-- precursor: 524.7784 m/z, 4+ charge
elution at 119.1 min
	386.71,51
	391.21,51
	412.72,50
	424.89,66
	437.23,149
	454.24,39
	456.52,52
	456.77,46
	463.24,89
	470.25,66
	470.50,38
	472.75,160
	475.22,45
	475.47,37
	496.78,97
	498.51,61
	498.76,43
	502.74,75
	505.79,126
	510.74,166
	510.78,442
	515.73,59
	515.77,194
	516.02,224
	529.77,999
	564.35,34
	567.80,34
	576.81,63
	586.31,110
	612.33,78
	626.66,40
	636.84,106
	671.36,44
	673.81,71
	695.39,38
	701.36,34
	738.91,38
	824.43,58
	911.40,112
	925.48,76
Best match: SLHLLMETLNATTPHYVR
P(correct): 99%
Modified residues: none
Calculated monoisotopic mass: 2095.0884 Da
Precursor error: -1.9 ppm
Intensity explained: 64%
Backbone bonds with an ion: 9 of 17
Protein match: Unconventional myosin-Va (Myo5a, Q99104)
Location: 642-659
Cleavage: one end was not made by the enzyme
Residues whose order the peaks leave open: S1-L5, P14-R18
Annotated peaks: y(6)++ = 386.71, y(10)+++ = 391.21, b(7)++ = 412.72, y(11)+++ = 424.89, y(7)++ = 437.23, b(8)-H2O++ = 454.24, b(8)++ = 463.24, y(8)++ = 472.75, b(9)-H2O++ = 510.78, y(9)++ = 529.77, b(5)+ = 564.35, b(10)-H2O++ = 567.80, b(10)++ = 576.81, y(10)++ = 586.31, b(11)++ = 612.33, y(11)++ = 636.84, y(5)+ = 671.36, b(6)+ = 695.39, y(12)++ = 701.36, b(7)+ = 824.43, b(8)+ = 925.48

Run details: In terms of species, the sample is from Mus musculus. Cross-linking mass spectrometry of mouse hippocampal synaptosomes cross-linked with DSSO to map synaptic protein complexes. Three biologically independent replicates were analysed, each fractionated by strong cation exchange. Conditions of this sample: material: hippocampal synaptosomes; treatment: DSSO cross-linking. enzyme=trypsin. The mass spectrometer used was LTQ Orbitrap, with CID as the fragmentation method.